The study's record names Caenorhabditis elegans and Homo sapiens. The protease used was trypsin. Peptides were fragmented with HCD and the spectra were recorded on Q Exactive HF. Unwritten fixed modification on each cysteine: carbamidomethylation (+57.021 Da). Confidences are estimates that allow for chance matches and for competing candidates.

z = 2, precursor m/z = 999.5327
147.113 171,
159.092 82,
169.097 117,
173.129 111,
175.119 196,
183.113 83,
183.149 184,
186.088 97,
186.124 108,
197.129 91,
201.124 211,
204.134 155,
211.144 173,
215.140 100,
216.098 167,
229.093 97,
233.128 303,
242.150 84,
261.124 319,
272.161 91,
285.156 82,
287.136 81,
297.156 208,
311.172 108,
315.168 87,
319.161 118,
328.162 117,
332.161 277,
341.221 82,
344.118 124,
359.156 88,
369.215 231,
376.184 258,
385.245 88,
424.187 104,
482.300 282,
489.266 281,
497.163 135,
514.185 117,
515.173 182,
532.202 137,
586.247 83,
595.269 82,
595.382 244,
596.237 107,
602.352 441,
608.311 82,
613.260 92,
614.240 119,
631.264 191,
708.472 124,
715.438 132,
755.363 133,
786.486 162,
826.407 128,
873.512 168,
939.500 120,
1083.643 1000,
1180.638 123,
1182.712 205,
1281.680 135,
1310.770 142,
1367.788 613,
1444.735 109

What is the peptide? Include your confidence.
TSDGGNVGGAVPISAILLNDK
Conf.: 0.99
Close rivals: -

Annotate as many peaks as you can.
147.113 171 y1+,
159.092 82 ?,
169.097 117 ?,
173.129 111 IS-CO internal,
175.119 196 ?,
183.113 83 IS-H2O internal,
183.149 184 PI-CO internal,
186.088 97 GGA internal,
186.124 108 ?,
197.129 91 VP internal,
201.124 211 IS internal,
204.134 155 ?,
211.144 173 PI internal,
215.140 100 ?,
216.098 167 ?,
229.093 97 GGN internal,
233.128 303 ?,
242.150 84 ?,
261.124 319 ?,
272.161 91 ISA internal,
285.156 82 VGGA internal,
287.136 81 ?,
297.156 208 ?,
311.172 108 ?,
315.168 87 ?,
319.161 118 ?,
328.162 117 GGNV internal,
332.161 277 ?,
341.221 82 LLN internal,
344.118 124 ?,
359.156 88 y3-NH3+,
369.215 231 PISA internal,
376.184 258 y3+,
385.245 88 ISAI internal,
424.187 104 ?,
482.300 282 PISAI internal,
489.266 281 y4+,
497.163 135 ?,
514.185 117 b6-H2O+,
515.173 182 b6-NH3+,
532.202 137 b6+,
586.247 83 ?,
595.269 82 ?,
595.382 244 PISAIL internal,
596.237 107 ?,
602.352 441 y5+,
608.311 82 ?,
613.260 92 b7-H2O+,
614.240 119 b7-NH3+,
631.264 191 b7+,
708.472 124 ?,
715.438 132 y6+,
755.363 133 ?,
786.486 162 ?,
826.407 128 ?,
873.512 168 y8+,
939.500 120 ?,
1083.643 1000 y10+,
1180.638 123 ?,
1182.712 205 y11+,
1281.680 135 ?,
1310.770 142 y13+,
1367.788 613 y14+,
1444.735 109 ?

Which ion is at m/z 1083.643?
The peak at m/z 1083.643 belongs to y10+, i.e. the last 10 residues (PISAILLNDK), charge 1+.

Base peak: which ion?
The ion y10+ gives the peak at m/z 1083.643; it corresponds to the last 10 residues (PISAILLNDK), charge 1+.

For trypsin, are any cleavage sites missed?
Count: 0.